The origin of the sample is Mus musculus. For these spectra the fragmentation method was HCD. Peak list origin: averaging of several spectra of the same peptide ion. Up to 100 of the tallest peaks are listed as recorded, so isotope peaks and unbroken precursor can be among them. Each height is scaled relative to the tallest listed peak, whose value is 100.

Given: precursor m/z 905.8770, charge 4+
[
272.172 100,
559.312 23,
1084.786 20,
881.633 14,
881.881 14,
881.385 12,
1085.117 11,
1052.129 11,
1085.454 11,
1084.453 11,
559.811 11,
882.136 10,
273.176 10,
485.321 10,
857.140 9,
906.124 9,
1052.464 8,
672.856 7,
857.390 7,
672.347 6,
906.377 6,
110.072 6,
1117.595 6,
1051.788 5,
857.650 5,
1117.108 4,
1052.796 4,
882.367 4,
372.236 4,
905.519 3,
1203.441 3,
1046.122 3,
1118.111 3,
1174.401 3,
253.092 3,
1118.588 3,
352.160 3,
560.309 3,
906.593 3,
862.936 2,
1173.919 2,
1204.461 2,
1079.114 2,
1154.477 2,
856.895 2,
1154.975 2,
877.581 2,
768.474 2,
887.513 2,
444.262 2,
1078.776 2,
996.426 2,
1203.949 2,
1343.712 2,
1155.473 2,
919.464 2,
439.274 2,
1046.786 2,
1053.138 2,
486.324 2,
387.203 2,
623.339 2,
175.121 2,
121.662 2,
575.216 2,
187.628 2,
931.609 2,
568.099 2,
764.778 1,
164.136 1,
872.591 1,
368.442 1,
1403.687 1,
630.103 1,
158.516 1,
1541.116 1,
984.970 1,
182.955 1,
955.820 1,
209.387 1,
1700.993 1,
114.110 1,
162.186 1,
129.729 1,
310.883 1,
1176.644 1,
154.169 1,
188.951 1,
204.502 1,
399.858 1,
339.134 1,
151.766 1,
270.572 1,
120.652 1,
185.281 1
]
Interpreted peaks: 175.121: y1+, 272.172: y2+, 387.203: y3+, 623.339: y5+, 881.385: y7+, 996.426: y8+, 372.236: b2+, 485.321: b3+, 768.474: b6+, 1117.595: b9+, 559.312: b9++, 1343.712: b11+, 672.347: b11++, 1078.776: b26+++, 1117.108: b27+++, 1203.441: y20-H3PO4++, 887.513: b7-H2O+, 444.262: b7-H2O++, 919.464: b16-H3PO4++, 253.092: int. HD, 352.160: int. VHD, 110.072: imm H, 114.110: reporter ion, 273.176: y2+ M+1, 486.324: b3+ M+1, 559.811: b9++ M+1, 560.309: b9++ M+2, 672.856: b11++ M+1, 1079.114: b26+++ M+1, 1118.588: b9+ M+1, 1203.949: y20-H3PO4++ M+1, 1204.461: y20-H3PO4++ M+2
Sequence: [iTRAQ4plex]-VQIPVSHPDPEPVS[Phospho]DNEDDS[Phospho]YDEEVHDPR - low; alternatively [iTRAQ4plex]-VQIPVSHPDPEPVS[Phospho]DNEDDSY[Phospho]DEEVHDPR - very low; alternatively [iTRAQ4plex]-VQIPVSHPDPEPVSDNEDDS[Phospho]Y[Phospho]DEEVHDPR - very low
Source protein: Tight junction protein 1 (Tjp1, P39447)
Protein positions: 112-140
Taxon: Mus musculus